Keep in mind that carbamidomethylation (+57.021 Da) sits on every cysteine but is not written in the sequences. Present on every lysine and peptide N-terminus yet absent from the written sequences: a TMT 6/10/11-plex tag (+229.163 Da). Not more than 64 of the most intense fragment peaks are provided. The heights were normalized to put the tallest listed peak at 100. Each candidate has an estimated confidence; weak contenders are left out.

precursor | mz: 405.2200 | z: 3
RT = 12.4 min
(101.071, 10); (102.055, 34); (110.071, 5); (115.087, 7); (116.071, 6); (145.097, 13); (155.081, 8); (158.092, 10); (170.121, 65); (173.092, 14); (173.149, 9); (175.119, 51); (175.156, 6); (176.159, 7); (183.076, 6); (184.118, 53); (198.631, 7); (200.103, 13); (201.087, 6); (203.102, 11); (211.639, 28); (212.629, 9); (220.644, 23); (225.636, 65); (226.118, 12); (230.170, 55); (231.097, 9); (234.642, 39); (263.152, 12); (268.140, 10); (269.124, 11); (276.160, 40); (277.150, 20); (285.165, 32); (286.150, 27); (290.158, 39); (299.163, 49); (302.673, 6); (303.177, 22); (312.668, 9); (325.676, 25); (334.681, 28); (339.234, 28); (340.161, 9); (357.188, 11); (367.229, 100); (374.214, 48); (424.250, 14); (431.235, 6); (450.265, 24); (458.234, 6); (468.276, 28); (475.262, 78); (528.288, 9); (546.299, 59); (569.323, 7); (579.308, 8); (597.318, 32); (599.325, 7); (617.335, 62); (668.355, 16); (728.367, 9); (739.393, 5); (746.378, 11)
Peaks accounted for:
  367.23 b1
  475.26 y4
  225.64 b2-H2O²⁺
  617.34 y6
  546.30 y5
  230.17 intact tag
  184.12 b1²⁺
  175.12 y1
  299.16 b3²⁺
  374.21 y3
  234.64 b2²⁺
  290.16 b3-H2O²⁺
  102.06 immonium E
  597.32 b3
  285.17 y2-H2O
  339.23 a1
  334.68 b4²⁺
  468.28 b2
  286.15 y2-NH3
  325.68 b4-H2O²⁺
  450.27 b2-H2O
  303.18 y2
  668.36 b4
  173.09 internal AT
  145.10 internal AT-CO
  200.10 internal AQ
  203.10 internal TE-CO
  746.38 y7
  357.19 y3-NH3
  101.07 immonium Q
  158.09 y1-NH3
  528.29 y5-H2O
  728.37 y7-H2O
  231.10 internal TE
  155.08 internal AT-H2O
  579.31 b3-H2O
  599.33 y6-H2O
  569.32 a3
  183.08 internal EA-H2O
  458.23 y4-NH3
  201.09 internal EA
  110.07 immonium H
  739.39 b5
Interpretation: HTEAATAQR
Reliability: high
Other contenders: -
Modified residues: only the fixed ones
Molecular formula: C47[13C]4H85N16[15N]O17
Matched intensity: 79%
Bonds covered: 8 of 8
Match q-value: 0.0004
Protein: Heterogeneous nuclear ribonucleoprotein D0 (Hnrnpd, Q9JJ54)
Taxon: Rattus norvegicus
Residues whose order the peaks leave open: none

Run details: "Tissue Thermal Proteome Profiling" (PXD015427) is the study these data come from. Species of origin: Rattus norvegicus. Digestion was done with trypsin. The mass spectrometer used was Q Exactive, with HCD as the fragmentation method.